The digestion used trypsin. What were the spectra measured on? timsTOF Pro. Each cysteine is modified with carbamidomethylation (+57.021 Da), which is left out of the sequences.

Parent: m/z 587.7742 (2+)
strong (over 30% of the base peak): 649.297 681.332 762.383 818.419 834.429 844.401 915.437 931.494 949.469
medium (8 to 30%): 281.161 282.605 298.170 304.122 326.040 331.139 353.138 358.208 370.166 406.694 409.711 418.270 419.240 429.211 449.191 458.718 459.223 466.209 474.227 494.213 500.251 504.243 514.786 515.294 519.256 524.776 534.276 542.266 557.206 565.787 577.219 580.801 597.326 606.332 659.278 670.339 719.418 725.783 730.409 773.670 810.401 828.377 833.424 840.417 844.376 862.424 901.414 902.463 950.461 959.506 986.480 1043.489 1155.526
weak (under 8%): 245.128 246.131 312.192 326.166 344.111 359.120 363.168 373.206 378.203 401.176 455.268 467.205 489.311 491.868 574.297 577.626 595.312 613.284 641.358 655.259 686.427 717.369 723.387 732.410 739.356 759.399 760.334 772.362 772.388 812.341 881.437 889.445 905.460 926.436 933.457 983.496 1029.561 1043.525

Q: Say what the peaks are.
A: y6 = 844.401; y5 = 681.332; y7 = 915.437; y9 = 1043.489; y4 = 534.276; a5 = 466.209; int YFDM = 557.206; b5 = 494.213; y8 = 986.480; y3 = 419.240; b4 = 331.139; int GAAY = 363.168

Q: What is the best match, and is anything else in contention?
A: MGAAYFDMLR (firm)

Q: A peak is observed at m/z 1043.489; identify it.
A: Peak m/z 1043.489 -> y9: the last 9 residues (GAAYFDMLR), charge 1+.